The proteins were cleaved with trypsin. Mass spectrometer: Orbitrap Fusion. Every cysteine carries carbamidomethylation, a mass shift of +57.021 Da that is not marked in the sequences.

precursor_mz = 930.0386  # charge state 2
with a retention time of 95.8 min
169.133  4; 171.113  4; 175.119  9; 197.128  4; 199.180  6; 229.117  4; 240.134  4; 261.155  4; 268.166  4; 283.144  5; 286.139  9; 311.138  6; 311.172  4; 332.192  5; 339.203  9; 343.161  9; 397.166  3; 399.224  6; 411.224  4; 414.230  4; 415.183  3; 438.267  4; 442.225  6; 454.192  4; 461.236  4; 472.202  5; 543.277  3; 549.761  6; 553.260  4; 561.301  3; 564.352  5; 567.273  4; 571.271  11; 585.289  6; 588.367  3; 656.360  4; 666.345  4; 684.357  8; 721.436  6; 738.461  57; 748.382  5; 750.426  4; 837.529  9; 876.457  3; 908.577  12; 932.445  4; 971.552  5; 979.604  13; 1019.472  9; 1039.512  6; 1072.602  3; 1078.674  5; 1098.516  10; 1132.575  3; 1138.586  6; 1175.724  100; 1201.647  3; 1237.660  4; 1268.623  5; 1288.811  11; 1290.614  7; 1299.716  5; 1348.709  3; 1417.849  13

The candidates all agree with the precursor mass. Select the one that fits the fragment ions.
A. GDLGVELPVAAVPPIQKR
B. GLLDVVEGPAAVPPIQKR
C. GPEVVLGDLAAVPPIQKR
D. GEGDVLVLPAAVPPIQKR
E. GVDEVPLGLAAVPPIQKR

Answer A: GDLGVELPVAAVPPIQKR. The matched b and y ions number 14 for A, 7 for B, 5 for C, 7 for D and 5 for E.

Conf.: very high
Peaks accounted for:
1175.724 → y11
738.461 → y6
979.604 → y9
1417.849 → y13
571.271 → b6
1288.811 → y12
175.119 → y1
286.139 → b3
343.161 → b4
837.529 → y7
339.203 → internal-PIQ
684.357 → b7
721.436 → y6-NH3
399.224 → internal-LGVE
442.225 → b5
1078.674 → y10
564.352 → internal-PPIQK
438.267 → internal-PVAAV
171.113 → internal-LG
268.166 → internal-PVA
553.260 → b6-H2O
666.345 → b7-H2O
229.117 → internal-DL
169.133 → internal-PV-CO
656.360 → a7
197.128 → internal-PV
543.277 → a6
588.367 → y11^2
Probably co-isolated: AASRPVNDSAEVAQVGTISANGESEIGR (3+, m/z 929.13): y5 561.301, y9 932.445, y10 1019.472, b11 1098.516, b13 1268.623